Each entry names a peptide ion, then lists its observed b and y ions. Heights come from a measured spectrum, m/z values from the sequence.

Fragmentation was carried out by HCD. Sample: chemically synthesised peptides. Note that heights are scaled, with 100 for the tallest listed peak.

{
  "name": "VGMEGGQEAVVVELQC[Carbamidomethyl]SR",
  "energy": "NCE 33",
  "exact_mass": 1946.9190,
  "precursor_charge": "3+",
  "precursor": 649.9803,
  "mz_values": [157.097,175.119,262.151,275.624,288.138,332.166,417.180,422.182,550.240,659.282,663.324,788.324,792.367,859.361,891.435,958.430,990.504,1057.498,1089.572,1156.567,1160.609],
  "intensity_values": [5,46,7,4,6,5,4,30,58,8,75,23,100,50,91,39,51,15,10,7,4],
  "annotation": ["b2","y1","y2","y4++","b3","y5++","b4","y3","y4","b7","y5","b8","y6","b9","y7","b10","y8","b11","y9","b12","y10"]
}

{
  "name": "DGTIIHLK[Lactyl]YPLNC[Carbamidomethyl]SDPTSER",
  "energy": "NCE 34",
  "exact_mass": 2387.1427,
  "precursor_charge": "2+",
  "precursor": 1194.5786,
  "mz_values": [175.119,274.103,387.187,500.271,589.294,637.330,750.414,950.531,1113.594],
  "intensity_values": [17,21,17,5,100,30,15,17,6],
  "annotation": ["y1","b3","b4","b5","y5","b6","b7","b8","b9"]
}

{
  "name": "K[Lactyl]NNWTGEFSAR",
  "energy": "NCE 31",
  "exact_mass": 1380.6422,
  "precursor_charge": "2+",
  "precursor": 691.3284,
  "mz_values": [175.119,246.156,315.166,333.188,333.664,384.188,387.182,429.209,477.227,480.257,534.249,609.299,615.289,666.321,767.368,953.448,1067.490,1136.501,1181.533,1207.538],
  "intensity_values": [100,4,49,75,2,5,10,43,3,14,1,9,5,60,97,48,46,2,23,5],
  "annotation": ["y1","y2","b2","y3","y6++","y7++","b6++","b3","y8++","y4","y9++","y5","b4","y6","y7","y8","y9","b9","y10","b10"]
}

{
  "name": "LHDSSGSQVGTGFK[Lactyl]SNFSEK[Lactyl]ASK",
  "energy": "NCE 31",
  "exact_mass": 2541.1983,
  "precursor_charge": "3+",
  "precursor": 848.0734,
  "mz_values": [147.113,234.145,251.150,253.153,305.182,366.177,406.680,453.209,456.215,491.746,505.298,535.262,540.241,597.263,634.341,635.320,637.294,684.295,721.373,737.352,812.353,816.399,868.441,911.422,911.424,954.940,968.443,982.484,1069.516,1126.512,1146.535,1269.632,1273.581,1416.701,1473.722,1631.791],
  "intensity_values": [38,45,30,5,24,23,6,10,7,7,31,16,1,15,36,13,3,14,22,2,50,4,26,39,39,4,7,19,100,3,2,15,13,1,10,4],
  "annotation": ["y1","y2","b2","y4++","y3","b3","b8++","b4","b9++","y8++","y4","y9++","b5","b6","y5","y10++","b13++","b7","y6","b14++","b8","y14++","y7","b9","b17++","b18++","b10","y8","y9","b12","y21++","y10","b13","y11","y12","y14"]
}

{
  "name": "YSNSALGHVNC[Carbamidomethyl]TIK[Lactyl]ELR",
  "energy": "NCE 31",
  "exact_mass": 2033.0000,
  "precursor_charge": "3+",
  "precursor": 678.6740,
  "mz_values": [175.119,251.103,288.203,309.184,415.693,417.246,452.178,522.249,617.362,693.320,699.862,730.446,756.404,809.388,1043.490,1398.716,1511.800],
  "intensity_values": [100,33,17,3,2,14,2,1,24,6,18,8,5,2,2,9,1],
  "annotation": ["y1","b2","y2","y4++","b8++","y3","b4","b10++","y4","b7","y11++","y5","y12++","b14++","b10","y11","y12"]
}

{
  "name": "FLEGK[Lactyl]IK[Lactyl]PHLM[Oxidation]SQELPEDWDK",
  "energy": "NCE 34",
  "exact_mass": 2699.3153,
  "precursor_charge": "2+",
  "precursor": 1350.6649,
  "mz_values": [261.160,262.140,390.202,448.219,563.246,647.340,789.341,902.425],
  "intensity_values": [22,18,25,59,45,23,100,24],
  "annotation": ["b2","y2","b3","y3","y4","b5","y6","y7"]
}

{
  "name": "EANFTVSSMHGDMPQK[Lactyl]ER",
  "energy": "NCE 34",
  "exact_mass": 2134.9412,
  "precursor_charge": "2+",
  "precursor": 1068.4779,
  "mz_values": [175.119,201.087,304.162,315.130,462.198,504.278,563.246,585.272,632.336,650.792,662.314,729.389,737.824,787.359,837.882,860.429,911.417,968.438,975.456,1032.478,1169.537,1276.526,1300.577,1387.609,1407.567,1474.641,1573.710,1674.757],
  "intensity_values": [25,10,7,34,9,9,10,16,4,4,4,55,11,7,6,100,4,6,16,73,60,9,29,32,4,74,18,15],
  "annotation": ["y1","b2","y2","b3","b4","y3","b5","y9++","y4","y10++","b6","y5","y12++","y13++","y14++","y6","y15++","y16++","y7","y8","y9","b12","y10","y11","b13","y12","y13","y14"]
}

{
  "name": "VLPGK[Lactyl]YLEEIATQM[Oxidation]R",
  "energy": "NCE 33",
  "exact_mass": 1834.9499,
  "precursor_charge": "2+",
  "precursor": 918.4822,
  "mz_values": [175.119,213.160,322.154,450.213,551.261,567.350,622.298,730.413,735.369,735.382,812.406,843.497,864.424,993.467,1106.551,1269.614,1469.730,1526.752,1623.805],
  "intensity_values": [38,23,12,18,43,8,76,7,39,39,100,4,59,88,87,83,9,19,18],
  "annotation": ["y1","b2","y2","y3","y4","b5","y5","b6","y11++","y6","y13++","b7","y7","y8","y9","y10","y11","y12","y13"]
}

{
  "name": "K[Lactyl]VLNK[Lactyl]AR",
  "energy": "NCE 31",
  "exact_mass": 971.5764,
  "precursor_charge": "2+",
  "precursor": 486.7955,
  "mz_values": [175.119,246.156,300.192,337.203,364.221,386.737,413.276,446.272,527.319,560.315,673.399,727.435,772.468,798.472],
  "intensity_values": [10,7,23,1,1,1,5,6,1,28,100,1,23,1],
  "annotation": ["y1","y2","b2","y5++","b5++","y6++","b3","y3","b4","y4","y5","b5","y6","b6"]
}

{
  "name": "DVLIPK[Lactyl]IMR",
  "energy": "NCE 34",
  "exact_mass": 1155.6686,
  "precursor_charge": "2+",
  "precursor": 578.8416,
  "mz_values": [175.119,215.103,306.159,328.187,358.710,415.252,419.243,441.271,619.360,716.412,829.496,942.581],
  "intensity_values": [9,41,1,24,19,1,2,1,3,100,18,16],
  "annotation": ["y1","b2","y2","b3","y5++","y6++","y3","b4","y4","y5","y6","y7"]
}